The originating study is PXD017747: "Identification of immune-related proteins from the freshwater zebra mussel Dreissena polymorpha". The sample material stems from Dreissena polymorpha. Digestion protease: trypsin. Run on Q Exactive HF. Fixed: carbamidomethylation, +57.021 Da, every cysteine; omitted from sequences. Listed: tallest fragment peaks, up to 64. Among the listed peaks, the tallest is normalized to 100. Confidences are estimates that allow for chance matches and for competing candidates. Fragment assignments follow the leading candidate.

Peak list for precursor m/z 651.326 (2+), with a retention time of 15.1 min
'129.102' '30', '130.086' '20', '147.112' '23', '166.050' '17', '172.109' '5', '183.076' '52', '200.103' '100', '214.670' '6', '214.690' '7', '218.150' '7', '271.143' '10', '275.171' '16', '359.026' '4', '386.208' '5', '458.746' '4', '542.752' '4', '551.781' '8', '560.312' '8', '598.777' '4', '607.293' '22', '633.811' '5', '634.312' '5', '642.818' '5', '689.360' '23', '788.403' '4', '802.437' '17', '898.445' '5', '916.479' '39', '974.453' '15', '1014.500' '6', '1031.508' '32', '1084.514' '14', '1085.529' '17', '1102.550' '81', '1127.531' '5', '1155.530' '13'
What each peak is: 129.10 -> y1-H2O, 130.09 -> y1-NH3, 147.11 -> y1, 172.11 -> a2, 183.08 -> b2-NH3, 200.10 -> b2, 218.15 -> y2, 271.14 -> b3, 275.17 -> y3, 386.21 -> y4-H2O, 458.75 -> y8(2+), 542.75 -> b10(2+), 551.78 -> y10(2+), 560.31 -> y5, 607.29 -> y11-NH3(2+), 642.82 -> precursor-NH3(2+), 689.36 -> y6, 802.44 -> y7, 898.45 -> b8, 916.48 -> y8, 1014.50 -> y9-NH3, 1031.51 -> y9, 1084.51 -> b10, 1085.53 -> y10-NH3, 1102.55 -> y10, 1155.53 -> b11
Matches:
* AQADNLEREGAK [0.99]
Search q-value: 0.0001 | From protein: Apple domain-containing protein (DPMN_062230, A0A9D4C9F4) | Protein's organism: Dreissena polymorpha | Observed mass: 1300.637 Da | Residues the ladder does not order: A1-Q2